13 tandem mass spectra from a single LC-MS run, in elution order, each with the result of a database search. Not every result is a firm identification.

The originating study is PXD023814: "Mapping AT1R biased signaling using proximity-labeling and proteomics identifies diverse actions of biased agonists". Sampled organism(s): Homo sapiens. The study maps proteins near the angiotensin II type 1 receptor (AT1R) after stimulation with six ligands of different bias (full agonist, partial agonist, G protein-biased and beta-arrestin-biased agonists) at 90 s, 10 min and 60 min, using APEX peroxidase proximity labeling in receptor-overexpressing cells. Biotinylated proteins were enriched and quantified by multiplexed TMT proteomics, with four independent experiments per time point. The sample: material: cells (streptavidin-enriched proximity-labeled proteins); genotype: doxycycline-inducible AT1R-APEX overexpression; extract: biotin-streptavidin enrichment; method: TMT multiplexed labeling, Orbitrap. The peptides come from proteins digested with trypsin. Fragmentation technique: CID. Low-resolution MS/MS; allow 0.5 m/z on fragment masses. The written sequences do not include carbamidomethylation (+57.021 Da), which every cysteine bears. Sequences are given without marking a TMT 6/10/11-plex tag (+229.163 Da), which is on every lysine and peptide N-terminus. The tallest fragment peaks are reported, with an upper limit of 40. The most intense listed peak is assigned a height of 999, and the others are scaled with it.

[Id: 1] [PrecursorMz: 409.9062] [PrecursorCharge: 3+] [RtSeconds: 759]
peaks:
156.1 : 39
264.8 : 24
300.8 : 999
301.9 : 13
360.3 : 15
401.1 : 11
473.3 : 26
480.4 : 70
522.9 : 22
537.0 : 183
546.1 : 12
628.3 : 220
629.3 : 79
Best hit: RVDPVYIH
Confidence in the match: 75%
Alternative assignments: -
What each peak is:
mz,ion
300.8,b_3++
628.3,y_5
537.0,b_7++
629.3,y_5 iso1
480.4,b_6++
156.1,y_1

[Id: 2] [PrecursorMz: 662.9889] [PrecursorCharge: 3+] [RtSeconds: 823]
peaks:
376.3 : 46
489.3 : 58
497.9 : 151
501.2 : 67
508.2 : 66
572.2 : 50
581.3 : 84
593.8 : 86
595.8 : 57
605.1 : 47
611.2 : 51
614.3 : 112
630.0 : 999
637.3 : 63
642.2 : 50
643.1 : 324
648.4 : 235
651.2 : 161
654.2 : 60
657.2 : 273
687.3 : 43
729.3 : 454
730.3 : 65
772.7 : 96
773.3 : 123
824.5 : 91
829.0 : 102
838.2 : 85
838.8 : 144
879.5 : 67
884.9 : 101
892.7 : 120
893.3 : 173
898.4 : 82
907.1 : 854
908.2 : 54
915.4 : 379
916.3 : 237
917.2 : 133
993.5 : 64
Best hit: unassigned

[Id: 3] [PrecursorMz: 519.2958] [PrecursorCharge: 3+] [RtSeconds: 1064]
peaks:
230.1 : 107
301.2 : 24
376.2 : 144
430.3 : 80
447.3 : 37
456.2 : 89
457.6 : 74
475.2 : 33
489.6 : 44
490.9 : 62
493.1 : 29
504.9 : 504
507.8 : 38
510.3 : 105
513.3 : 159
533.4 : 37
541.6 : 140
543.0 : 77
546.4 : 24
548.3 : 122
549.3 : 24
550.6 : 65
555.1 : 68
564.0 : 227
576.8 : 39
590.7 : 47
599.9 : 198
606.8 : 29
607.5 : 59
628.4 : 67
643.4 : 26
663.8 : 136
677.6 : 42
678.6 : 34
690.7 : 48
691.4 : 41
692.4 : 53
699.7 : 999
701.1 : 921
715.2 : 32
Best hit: AEAAALTETAK and a sodium ion in place of a proton (+21.982 Da), position not fixed by the fragments
Confidence in the match: 90%
Alternative assignments: -
What each peak is:
mz,ion
699.7,y_4
504.9,b_8++
564.0,y_9++
513.3,precursor-H2O+++
376.2,y_1
548.3,y_3
628.4,y_10++
447.3,y_2
643.4,b_5
301.2,b_1
549.3,y_3 iso1

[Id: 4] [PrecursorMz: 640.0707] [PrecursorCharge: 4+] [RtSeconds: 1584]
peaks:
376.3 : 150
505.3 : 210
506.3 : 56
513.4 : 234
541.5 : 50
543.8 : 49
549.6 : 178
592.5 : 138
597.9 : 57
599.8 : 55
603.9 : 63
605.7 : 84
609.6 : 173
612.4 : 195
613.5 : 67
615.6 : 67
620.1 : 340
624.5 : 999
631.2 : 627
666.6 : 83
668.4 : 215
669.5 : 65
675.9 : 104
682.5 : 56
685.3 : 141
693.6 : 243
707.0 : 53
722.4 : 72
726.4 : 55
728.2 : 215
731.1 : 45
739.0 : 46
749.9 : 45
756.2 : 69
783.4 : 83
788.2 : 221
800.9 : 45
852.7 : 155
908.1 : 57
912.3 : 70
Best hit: VLAVNQENEHLM[+15.9949]EDYEK with a sodium ion in place of a proton (+21.982 Da); the site is not settled
Confidence in the match: 90%
Alternative assignments: -
What each peak is:
mz,ion
513.4,b_3
788.2,y_10++
668.4,y_3
505.3,y_2
612.4,b_4
549.6,b_8++
852.7,y_11++
376.3,y_1
666.6,y_8++
613.5,b_4 iso1
669.5,y_3 iso1
597.9,y_7++
506.3,y_2 iso1
726.4,b_5
739.0,b_11++

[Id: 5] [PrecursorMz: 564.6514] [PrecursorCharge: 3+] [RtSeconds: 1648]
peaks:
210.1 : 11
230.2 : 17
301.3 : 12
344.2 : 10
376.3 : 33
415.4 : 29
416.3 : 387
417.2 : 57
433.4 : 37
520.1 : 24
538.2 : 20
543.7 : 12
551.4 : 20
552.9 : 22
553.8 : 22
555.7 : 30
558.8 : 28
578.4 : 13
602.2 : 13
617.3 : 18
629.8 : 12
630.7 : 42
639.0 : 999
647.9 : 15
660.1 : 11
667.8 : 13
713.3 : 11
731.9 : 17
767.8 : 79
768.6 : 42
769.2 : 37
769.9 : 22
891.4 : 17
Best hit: ADPSLNPEQLK with a sodium ion in place of a proton (+21.982 Da); the site is not settled
Confidence in the match: 90%
Alternative assignments: -
What each peak is:
mz,ion
639.0,y_9++
416.3,b_2
417.2,b_2 iso1
433.4,y_5++
376.3,y_1
558.8,precursor-H2O+++

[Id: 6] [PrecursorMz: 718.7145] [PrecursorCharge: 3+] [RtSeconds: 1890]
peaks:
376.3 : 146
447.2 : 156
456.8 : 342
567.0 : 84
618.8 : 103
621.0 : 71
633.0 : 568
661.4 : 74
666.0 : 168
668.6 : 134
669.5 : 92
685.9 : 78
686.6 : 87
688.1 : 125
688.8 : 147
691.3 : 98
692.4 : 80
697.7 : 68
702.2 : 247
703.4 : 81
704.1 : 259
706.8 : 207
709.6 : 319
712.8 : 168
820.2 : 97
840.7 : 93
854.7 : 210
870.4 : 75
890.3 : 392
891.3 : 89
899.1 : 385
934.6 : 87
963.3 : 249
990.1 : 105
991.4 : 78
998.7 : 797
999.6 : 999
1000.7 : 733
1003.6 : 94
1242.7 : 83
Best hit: no confident match

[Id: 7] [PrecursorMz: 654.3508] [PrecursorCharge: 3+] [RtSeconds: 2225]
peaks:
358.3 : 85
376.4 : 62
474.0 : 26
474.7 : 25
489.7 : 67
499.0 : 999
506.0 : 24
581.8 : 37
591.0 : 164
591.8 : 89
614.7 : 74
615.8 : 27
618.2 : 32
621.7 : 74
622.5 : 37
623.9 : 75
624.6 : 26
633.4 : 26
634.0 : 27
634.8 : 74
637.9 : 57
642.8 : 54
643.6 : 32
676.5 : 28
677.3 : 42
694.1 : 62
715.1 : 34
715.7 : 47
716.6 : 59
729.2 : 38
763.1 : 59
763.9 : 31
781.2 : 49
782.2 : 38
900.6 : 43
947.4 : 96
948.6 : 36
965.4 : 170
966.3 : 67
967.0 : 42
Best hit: S[+79.9663]PSLSPSPPSPLEK
Confidence in the match: 45%
Alternative assignments: SPSLS[+79.9663]PSPPSPLEK, 15%; SPS[+79.9663]LSPSPPSPLEK, 10%
What each peak is, assuming the first:
mz,ion
499.0,y_7++
965.4,b_7
591.0,y_9++
947.4,b_7-H2O
358.3,y_1-H2O or y_4++
966.3,b_7 iso1
948.6,b_7-H2O iso1

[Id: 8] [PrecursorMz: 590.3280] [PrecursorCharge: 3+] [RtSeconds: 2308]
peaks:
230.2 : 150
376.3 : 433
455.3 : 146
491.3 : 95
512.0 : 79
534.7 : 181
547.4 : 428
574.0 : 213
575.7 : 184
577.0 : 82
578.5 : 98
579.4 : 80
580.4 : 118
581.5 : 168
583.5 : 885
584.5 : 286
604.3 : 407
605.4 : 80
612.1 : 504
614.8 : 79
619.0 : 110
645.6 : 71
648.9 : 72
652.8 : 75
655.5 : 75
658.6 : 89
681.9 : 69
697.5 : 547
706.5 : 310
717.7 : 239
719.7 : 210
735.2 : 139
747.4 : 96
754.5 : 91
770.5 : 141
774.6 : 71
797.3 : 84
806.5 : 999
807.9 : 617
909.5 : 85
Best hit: TSEISIPADLDK, carrying a sodium ion in place of a proton (+21.982 Da) at an undetermined site
Confidence in the match: 90%
Alternative assignments: -
What each peak is:
mz,ion
583.5,b_9++
697.5,b_11++
612.1,y_9++
376.3,y_1
547.4,b_3
604.3,y_3
455.3,y_6++
747.4,b_5
491.3,y_2
909.5,y_6
605.4,y_3 iso1
512.0,y_7++

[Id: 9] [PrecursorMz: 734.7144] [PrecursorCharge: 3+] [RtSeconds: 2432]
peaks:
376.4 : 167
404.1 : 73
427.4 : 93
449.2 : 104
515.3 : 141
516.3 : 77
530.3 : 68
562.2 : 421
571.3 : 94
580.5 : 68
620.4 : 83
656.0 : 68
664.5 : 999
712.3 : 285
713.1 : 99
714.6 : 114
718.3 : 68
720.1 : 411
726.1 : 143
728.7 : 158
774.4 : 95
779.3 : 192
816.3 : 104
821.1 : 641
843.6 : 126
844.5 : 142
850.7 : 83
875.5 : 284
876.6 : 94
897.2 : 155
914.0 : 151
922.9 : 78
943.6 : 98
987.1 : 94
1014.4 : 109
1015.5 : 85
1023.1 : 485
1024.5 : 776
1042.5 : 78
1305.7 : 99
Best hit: no peptide assigned

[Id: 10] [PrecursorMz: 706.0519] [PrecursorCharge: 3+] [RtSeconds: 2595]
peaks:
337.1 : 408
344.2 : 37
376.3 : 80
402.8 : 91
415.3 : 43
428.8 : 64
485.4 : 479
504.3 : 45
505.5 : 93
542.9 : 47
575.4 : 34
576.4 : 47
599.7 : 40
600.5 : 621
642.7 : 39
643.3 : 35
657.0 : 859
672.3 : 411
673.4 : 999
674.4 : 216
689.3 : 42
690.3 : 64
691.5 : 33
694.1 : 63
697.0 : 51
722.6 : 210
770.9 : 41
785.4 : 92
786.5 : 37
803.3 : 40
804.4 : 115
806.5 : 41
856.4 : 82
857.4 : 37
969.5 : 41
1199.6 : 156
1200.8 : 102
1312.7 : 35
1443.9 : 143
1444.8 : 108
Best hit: LEQGQAIDDLMPAQ[+0.9840]K
Confidence in the match: 95%
Alternative assignments: -
Elemental formula: C86[13C]8H156N20[15N]2O30S
What each peak is:
mz,ion
673.4,y_4
657.0,b_10++
600.5,b_9++
485.4,b_7++
337.1,y_4++
674.4,y_4 iso1
722.6,b_11++
1199.6,b_9
1443.9,b_11
804.4,y_5
1444.8,b_11 iso1
1200.8,b_9 iso1
505.5,y_2
785.4,b_5
402.8,y_5++
856.4,b_6
376.3,y_1
428.8,b_6++
576.4,y_3
542.9,b_8++
969.5,b_7
770.9,b_12++
806.5,b_13++
857.4,b_6 iso1
1312.7,b_10

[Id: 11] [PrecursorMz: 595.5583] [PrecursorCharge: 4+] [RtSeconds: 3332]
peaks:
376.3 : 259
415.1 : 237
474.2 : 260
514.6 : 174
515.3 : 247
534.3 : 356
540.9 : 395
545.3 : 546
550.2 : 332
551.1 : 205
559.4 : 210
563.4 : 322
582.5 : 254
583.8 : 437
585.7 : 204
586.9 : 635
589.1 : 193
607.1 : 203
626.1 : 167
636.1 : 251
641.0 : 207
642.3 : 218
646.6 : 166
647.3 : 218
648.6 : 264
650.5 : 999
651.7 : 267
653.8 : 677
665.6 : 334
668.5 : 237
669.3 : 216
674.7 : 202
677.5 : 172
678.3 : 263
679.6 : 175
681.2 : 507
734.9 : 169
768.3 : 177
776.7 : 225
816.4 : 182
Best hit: AGSAGGVVEAAISYTGDVADPSR
Confidence in the match: 70%
Alternative assignments: -
What each peak is:
mz,ion
650.5,b_13++
545.3,y_5
540.9,y_10++
550.2,b_11++
474.2,y_4
776.7,y_15++
641.0,y_12++
607.1,b_12++
816.4,y_8

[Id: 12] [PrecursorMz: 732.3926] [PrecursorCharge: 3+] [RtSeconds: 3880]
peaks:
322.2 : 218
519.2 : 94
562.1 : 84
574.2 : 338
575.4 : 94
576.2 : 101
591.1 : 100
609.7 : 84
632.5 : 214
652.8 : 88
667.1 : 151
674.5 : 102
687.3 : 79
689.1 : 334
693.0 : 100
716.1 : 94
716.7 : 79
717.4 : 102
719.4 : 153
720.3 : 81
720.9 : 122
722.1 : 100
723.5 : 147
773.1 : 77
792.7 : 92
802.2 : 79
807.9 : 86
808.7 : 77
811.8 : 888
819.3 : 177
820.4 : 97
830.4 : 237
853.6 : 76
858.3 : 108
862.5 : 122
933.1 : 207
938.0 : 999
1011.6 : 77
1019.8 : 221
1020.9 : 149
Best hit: TQDASGPELILPASIEFR, carrying a sodium ion in place of a proton (+21.982 Da) at an undetermined site
Confidence in the match: 40%
Alternative assignments: -
What each peak is:
mz,ion
689.1,b_11++
322.2,y_2
632.5,b_10++
933.1,y_17++
819.3,y_7
667.1,b_4
576.2,b_9++
693.0,y_12++
820.4,y_7 iso1
802.2,y_7-NH3
773.1,b_13++

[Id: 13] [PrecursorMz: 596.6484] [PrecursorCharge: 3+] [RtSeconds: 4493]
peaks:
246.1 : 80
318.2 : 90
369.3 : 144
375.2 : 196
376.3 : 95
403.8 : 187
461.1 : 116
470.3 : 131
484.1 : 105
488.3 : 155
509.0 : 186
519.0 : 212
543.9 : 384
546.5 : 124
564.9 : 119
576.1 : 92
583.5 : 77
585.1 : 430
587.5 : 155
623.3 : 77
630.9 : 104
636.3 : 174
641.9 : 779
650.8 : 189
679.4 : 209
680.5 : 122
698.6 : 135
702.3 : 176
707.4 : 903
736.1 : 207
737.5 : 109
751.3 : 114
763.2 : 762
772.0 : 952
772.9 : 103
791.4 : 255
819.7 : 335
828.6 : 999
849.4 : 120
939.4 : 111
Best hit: ATYATSDFTLLELN
Confidence in the match: 90%
Alternative assignments: -
Elemental formula: C78[13C]4H127N16[15N]O27
What each peak is:
mz,ion
828.6,b_13++
772.0,b_12++
707.4,b_11++
641.9,b_10-H2O++
763.2,b_12-H2O++
543.9,b_8++
819.7,b_13-H2O++
375.2,y_3
650.8,b_10++
702.3,y_6
636.3,b_4
488.3,y_4
698.6,b_11-H2O++
470.3,b_7++ or y_4-H2O
849.4,y_7
939.4,b_7
737.5,b_5
246.1,y_2
583.5,y_5-H2O